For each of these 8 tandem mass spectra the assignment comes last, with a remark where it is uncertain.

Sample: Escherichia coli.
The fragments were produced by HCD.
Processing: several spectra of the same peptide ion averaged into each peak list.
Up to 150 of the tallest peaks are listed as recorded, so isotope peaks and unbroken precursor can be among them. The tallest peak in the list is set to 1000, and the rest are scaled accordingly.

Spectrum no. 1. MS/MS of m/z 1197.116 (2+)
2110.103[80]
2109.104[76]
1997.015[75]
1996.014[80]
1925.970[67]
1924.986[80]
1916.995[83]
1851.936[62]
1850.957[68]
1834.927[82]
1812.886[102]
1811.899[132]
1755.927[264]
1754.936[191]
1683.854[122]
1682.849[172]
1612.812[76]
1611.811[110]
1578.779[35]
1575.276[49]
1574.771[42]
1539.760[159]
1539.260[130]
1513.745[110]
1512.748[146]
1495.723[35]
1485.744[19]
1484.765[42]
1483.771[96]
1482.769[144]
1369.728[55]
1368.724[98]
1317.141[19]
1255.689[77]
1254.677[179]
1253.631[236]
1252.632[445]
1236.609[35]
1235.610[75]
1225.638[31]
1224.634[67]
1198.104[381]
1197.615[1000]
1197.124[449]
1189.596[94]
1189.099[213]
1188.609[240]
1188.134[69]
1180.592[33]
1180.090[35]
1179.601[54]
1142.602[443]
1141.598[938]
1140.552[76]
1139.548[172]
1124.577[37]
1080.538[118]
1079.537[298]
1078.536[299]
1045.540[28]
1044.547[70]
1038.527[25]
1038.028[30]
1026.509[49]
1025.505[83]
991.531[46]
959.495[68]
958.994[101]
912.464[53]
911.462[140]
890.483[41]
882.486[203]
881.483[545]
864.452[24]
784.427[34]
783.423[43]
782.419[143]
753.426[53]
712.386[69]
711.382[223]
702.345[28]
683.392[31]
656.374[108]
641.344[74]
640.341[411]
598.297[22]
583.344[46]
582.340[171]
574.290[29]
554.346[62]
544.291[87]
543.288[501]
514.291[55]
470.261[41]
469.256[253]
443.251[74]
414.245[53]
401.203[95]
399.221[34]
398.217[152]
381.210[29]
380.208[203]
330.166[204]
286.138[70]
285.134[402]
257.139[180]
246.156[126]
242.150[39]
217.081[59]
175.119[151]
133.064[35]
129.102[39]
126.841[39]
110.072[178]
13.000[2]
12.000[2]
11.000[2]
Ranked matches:
#1 HFLALEAENNLPYPQLPAEAR - 99%
Fragment matches:
precursor++ isotope: 1197.615
y10: 1141.598
y8: 881.483
y5: 543.288
precursor++: 1197.124
b11: 1252.632
y10 isotope: 1142.602
b2: 285.134
precursor++ 2nd isotope: 1198.104
b4: 469.256
precursor-NH3++: 1188.609
b11 isotope: 1253.631
b6: 711.382
precursor-NH3++ isotope: 1189.099
b3-H2O: 380.208
y8 isotope: 882.486
a2: 257.139
y11: 1254.677
Imm-H: 110.072
b10: 1139.548
y15: 1682.849
b5: 582.340
b3: 398.217
y1: 175.119
b13: 1512.748
y13: 1482.769
b7: 782.419
b8: 911.462
y16: 1811.899
y2: 246.156
y15 isotope: 1683.854
b13 isotope: 1513.745
y14: 1611.811
y6: 656.374
y16 isotope: 1812.886
y12: 1368.724
y13 isotope: 1483.771
precursor-NH3++ 2nd isotope: 1189.596
y5 isotope: 544.291
b9: 1025.505
y18: 1996.014
y19 isotope: 2110.103
y17: 1924.986
y11 isotope: 1255.689
y14 isotope: 1612.812
y19: 2109.104
b10 isotope: 1140.552
b11-NH3: 1235.610
y18 isotope: 1997.015
b2 isotope: 286.138
y9: 1044.547
b6 isotope: 712.386
b16: 1850.957
y17 isotope: 1925.970
a11: 1224.634
b16 isotope: 1851.936
a5: 554.346
y12 isotope: 1369.728
b8 isotope: 912.464
b9 isotope: 1026.509
b5 isotope: 583.344
b7 isotope: 783.423
a13: 1484.765
b4 isotope: 470.261
internal QL: 242.150
y10-NH3: 1124.577
b13-NH3: 1495.723
b11-NH3 isotope: 1236.609
b3 isotope: 399.221
b7 2nd isotope: 784.427
a11 isotope: 1225.638
a6: 683.392
b3-H2O isotope: 381.210
y9 isotope: 1045.540
y8-NH3: 864.452
a13 isotope: 1485.744

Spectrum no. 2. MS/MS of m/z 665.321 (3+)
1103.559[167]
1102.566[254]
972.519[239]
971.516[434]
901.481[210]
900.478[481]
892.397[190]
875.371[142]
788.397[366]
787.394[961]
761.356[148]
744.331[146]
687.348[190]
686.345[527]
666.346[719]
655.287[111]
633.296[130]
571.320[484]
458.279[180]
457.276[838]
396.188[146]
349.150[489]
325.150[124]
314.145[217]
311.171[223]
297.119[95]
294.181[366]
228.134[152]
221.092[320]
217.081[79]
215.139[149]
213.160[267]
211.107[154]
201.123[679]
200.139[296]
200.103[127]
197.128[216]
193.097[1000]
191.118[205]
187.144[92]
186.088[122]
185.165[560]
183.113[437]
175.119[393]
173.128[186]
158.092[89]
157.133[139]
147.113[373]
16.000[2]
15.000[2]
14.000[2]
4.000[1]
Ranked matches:
#1 GYQVNAQMMALTDNPNVK - 99%
Fragment matches:
a2: 193.097
y7: 787.394
y4: 457.276
y6: 686.345
b3: 349.150
y5: 571.320
y8: 900.478
y9: 971.516
y1: 147.113
y7 isotope: 788.397
b2: 221.092
internal QV-CO: 200.139
y9 isotope: 972.519
internal PNV: 311.171
internal NAQ: 314.145
internal LT-H2O: 197.128
y8 isotope: 901.481
b8: 892.397
y6 isotope: 687.348
y4 isotope: 458.279
internal QV: 228.134
internal LT: 215.139
b7: 761.356
b7-NH3: 744.331
b8-NH3: 875.371
b6: 633.296
internal AQ: 200.103
internal NA: 186.088
internal LT-CO: 187.144
internal NA-CO: 158.092
internal TD: 217.081

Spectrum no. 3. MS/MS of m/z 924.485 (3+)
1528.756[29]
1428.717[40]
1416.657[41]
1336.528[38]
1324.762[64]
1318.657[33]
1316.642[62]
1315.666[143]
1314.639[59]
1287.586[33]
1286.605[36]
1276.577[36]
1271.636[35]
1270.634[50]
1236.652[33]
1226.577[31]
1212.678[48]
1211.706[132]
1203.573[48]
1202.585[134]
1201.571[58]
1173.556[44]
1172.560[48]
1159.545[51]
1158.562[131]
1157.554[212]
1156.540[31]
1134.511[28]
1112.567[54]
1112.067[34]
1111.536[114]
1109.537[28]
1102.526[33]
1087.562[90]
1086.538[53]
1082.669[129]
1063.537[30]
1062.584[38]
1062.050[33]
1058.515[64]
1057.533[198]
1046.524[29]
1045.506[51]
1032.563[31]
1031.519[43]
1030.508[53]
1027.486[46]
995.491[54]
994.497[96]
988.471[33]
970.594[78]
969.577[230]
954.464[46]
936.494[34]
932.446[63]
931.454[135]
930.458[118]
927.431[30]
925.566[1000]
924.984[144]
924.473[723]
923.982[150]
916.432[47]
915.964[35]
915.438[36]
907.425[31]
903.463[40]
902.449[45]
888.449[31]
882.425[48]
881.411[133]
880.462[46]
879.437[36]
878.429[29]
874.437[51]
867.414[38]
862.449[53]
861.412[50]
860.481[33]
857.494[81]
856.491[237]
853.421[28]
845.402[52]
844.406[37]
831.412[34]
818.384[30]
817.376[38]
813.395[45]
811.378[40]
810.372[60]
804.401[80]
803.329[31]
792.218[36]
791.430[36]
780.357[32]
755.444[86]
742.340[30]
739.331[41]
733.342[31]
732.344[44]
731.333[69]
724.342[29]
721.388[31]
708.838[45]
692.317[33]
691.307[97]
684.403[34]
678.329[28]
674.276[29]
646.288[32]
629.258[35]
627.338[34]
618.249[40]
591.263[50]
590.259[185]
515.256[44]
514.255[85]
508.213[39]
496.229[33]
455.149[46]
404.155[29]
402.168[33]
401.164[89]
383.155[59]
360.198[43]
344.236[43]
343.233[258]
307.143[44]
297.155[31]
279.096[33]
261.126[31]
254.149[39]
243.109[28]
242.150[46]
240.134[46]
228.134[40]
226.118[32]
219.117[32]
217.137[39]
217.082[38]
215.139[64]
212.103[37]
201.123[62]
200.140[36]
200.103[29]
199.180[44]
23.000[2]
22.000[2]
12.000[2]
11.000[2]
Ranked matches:
#1 GQKPGEGYNIQQM(ox)LEILTAQNVPVK - 90%
Fragment matches:
y3: 343.233
y8: 856.491
y9: 969.577
b9: 931.454
y11: 1211.706
y10: 1082.669
y7: 755.444
b10-NH3++: 514.255
y8 isotope: 857.494
y9 isotope: 970.594
y12: 1324.762
b9 isotope: 932.446
b15++: 845.402
b11: 1172.560
b10-NH3: 1027.486
b11 isotope: 1173.556
y3 isotope: 344.236
internal PGEGYN: 618.249
b8: 817.376
y14-H2O++: 791.430
y6: 684.403
b5-NH3++: 226.118
b21-H2O++: 1156.540
b3-NH3: 297.155
b8 isotope: 818.384
b13++: 724.342
internal QQM(ox): 404.155

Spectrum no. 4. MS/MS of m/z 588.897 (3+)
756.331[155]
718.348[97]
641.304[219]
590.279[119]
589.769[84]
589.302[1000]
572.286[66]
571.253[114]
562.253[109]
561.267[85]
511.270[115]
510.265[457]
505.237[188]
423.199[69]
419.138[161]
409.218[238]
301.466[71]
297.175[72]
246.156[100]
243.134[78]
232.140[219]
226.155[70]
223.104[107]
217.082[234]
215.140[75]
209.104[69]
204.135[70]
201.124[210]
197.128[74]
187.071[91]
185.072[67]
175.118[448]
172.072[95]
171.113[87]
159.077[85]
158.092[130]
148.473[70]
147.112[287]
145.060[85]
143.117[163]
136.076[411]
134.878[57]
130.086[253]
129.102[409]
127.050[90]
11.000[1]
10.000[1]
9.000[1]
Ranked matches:
#1 GN(deam)GENSYGGN(deam)GDMTYAR - 40%
#2 GNGEN(deam)SYGGN(deam)GDMTYAR - 35%
#3 GN(deam)GEN(deam)SYGGNGDMTYAR - 15%
Fragment matches for the first candidate:
y4: 510.265
y1: 175.118
Imm-Y: 136.076
y3: 409.218
y5: 641.304
y6: 756.331
y1-NH3: 158.092
y4 isotope: 511.270
y2: 246.156
a2: 145.060

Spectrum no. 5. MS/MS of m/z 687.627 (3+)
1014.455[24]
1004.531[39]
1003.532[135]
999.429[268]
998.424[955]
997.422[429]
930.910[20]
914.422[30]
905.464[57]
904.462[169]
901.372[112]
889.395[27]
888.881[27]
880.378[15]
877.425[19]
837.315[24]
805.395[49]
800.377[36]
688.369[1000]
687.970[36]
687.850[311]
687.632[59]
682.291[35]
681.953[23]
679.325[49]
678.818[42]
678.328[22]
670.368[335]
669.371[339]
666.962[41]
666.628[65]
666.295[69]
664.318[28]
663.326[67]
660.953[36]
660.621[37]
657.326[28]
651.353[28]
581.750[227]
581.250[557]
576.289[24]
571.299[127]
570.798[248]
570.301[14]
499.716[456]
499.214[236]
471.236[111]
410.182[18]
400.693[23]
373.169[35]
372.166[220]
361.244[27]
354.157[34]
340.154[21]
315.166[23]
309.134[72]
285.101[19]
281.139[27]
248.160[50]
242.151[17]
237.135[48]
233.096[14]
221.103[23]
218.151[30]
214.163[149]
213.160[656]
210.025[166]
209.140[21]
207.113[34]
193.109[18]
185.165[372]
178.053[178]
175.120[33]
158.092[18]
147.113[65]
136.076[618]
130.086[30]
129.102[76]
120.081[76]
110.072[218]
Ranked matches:
#1 HM(ox)NSTSYFYNHSSQWR - 90%
Fragment matches:
Imm-Y: 136.076
Imm-H: 110.072
Imm-F: 120.081
precursor-CH4SO+++: 666.295
y5: 663.326
precursor-CH4SO+++ isotope: 666.628
precursor+++: 687.632
precursor-CH4SO+++ 2nd isotope: 666.962
y6: 800.377
precursor+++ isotope: 687.970
precursor-NH3+++ isotope: 682.291
y1: 175.120
y7: 914.422
y5 isotope: 664.318
y14++ isotope: 889.395
y14++: 888.881
y4: 576.289
b7: 837.315
precursor-NH3+++: 681.953
b2-CH4SO: 221.103
y6++: 400.693
b2: 285.101
y1-NH3: 158.092
y14-NH3++: 880.378

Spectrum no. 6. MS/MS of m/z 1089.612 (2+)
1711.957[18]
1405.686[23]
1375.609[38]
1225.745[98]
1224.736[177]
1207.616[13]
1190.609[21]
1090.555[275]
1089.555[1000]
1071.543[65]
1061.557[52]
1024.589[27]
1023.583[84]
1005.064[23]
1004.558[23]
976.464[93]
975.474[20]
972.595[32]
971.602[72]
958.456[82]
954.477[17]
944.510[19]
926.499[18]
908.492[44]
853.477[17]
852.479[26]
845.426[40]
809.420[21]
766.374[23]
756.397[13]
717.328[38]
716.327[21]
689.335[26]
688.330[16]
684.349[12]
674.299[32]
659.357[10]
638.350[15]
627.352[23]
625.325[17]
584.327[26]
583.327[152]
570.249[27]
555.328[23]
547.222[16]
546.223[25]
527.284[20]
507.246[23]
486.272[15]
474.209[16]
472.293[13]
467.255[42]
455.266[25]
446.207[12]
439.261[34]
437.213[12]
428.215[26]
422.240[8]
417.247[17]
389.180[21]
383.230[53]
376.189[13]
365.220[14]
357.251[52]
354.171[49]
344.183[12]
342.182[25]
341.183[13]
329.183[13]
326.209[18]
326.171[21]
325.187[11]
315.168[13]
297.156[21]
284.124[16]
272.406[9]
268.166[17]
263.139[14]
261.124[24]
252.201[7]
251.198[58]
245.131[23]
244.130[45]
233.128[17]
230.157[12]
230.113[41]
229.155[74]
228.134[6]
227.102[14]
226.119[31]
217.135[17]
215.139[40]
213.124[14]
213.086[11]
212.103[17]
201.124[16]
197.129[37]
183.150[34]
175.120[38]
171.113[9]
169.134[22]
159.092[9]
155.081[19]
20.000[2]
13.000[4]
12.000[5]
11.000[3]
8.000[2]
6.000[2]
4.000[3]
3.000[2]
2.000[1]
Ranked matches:
#1 GLPAGAGTDTLPGVPYQILPLK - 90%
Fragment matches:
y11: 1224.736
y11 isotope: 1225.745
y8: 971.602
y3: 357.251
b6: 467.255
a6: 439.261
y8 isotope: 972.595
y20++: 1004.558
y20++ isotope: 1005.064
a11: 926.499
y16: 1711.957
b8: 625.325
b3: 268.166
b11: 954.477
b14: 1207.616
b2: 171.113

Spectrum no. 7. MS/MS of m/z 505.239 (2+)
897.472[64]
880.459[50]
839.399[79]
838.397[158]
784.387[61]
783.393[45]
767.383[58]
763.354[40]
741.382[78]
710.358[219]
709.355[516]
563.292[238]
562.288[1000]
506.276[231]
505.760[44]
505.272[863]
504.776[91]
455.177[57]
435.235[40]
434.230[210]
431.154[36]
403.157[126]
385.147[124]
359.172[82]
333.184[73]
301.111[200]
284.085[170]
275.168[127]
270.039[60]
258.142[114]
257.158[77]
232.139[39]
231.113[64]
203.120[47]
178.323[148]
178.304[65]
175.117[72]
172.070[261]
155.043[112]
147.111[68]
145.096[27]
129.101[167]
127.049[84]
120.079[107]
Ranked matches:
#1 GNEFGATTGR - 99%
Fragment matches:
y6: 562.288
y7: 709.355
b2: 172.070
y6 isotope: 563.292
y7 isotope: 710.358
y4: 434.230
b3: 301.111
b3-NH3: 284.085
y8: 838.397
b2-NH3: 155.043
Imm-F: 120.079
y8 isotope: 839.399
y3: 333.184
y1: 175.117
y4 isotope: 435.235
y2: 232.139
b4-NH3: 431.154

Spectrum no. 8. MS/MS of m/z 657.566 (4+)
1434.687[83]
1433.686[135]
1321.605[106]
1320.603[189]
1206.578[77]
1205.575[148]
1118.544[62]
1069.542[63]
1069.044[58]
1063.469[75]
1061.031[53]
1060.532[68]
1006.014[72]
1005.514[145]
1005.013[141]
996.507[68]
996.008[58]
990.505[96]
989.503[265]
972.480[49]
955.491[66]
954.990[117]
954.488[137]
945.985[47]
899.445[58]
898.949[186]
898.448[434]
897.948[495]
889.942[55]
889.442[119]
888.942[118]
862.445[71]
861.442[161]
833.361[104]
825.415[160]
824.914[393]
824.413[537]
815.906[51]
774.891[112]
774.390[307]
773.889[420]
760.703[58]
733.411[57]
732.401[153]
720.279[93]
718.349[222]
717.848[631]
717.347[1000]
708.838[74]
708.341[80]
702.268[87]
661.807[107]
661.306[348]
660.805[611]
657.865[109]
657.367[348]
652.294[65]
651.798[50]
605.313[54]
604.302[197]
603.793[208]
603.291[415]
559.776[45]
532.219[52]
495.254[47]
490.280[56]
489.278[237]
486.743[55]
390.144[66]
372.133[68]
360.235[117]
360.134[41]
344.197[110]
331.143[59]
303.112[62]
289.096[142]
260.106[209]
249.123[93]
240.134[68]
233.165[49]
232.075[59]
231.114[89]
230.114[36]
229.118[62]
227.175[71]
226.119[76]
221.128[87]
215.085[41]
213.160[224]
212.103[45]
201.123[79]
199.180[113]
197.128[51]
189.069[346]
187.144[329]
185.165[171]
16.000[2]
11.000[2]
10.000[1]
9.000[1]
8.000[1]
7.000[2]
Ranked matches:
#1 GMAAC(cam)QTLFTILDSEQEKDEGKR - 99%
Fragment matches:
y12++: 717.347
y12++ isotope: 717.848
y11++: 660.805
y14++: 824.413
y15++: 897.948
y15++ isotope: 898.448
y13++: 773.889
y10++: 603.291
y14++ isotope: 824.914
y11++ isotope: 661.306
b2: 189.069
y13++ isotope: 774.390
y8: 989.503
y4: 489.278
y12++ 2nd isotope: 718.349
b3: 260.106
y10++ isotope: 603.793
y5: 604.302
y11: 1320.603
y15++ 2nd isotope: 898.949
y7: 861.442
y14++ 2nd isotope: 825.415
y6: 732.401
y10: 1205.575
y17++ isotope: 1005.514
internal C(cam)Q: 289.096
y17++: 1005.013
y16++: 954.488
y12: 1433.686
y15-H2O++ isotope: 889.442
y15-H2O++: 888.942
y16++ isotope: 954.990
y3: 360.235
internal IL-CO: 199.180
y13++ 2nd isotope: 774.891
y11++ 2nd isotope: 661.807
y11 isotope: 1321.605
b8: 833.361
y8 isotope: 990.505
internal FT: 249.123
b7: 720.279
internal FT-H2O: 231.114
b7-H2O: 702.268
internal FT-CO: 221.128
y12 isotope: 1434.687
y12-H2O++: 708.341
internal LD-CO: 201.123
y10 isotope: 1206.578
b10-H2O: 1063.469
y12-H2O++ isotope: 708.838
y17++ 2nd isotope: 1006.014
internal IL: 227.175
y7 isotope: 862.445
y18-NH3++: 1060.532
internal C(cam)QT-H2O: 372.133
y17-H2O++ isotope: 996.507
y16++ 2nd isotope: 955.491
internal C(cam)QT: 390.144
y11-NH3++: 652.294
y18++ isotope: 1069.542
internal LD: 229.118
y9: 1118.544
internal AAC(cam): 303.112
internal AC(cam): 232.075
b4: 331.143
y15++ 3rd isotope: 899.445
y18++: 1069.044
y17-H2O++: 996.008
y6 isotope: 733.411
y4 isotope: 490.280
y15-H2O++ 2nd isotope: 889.942
y8-NH3++: 486.743
y5 isotope: 605.313
y18-NH3++ isotope: 1061.031
y14-NH3++: 815.906
y11-H2O++: 651.798
y8-NH3: 972.480
y8++: 495.254
internal QT-H2O: 212.103
y9++: 559.776
internal AC(cam)Q: 360.134
internal QT: 230.114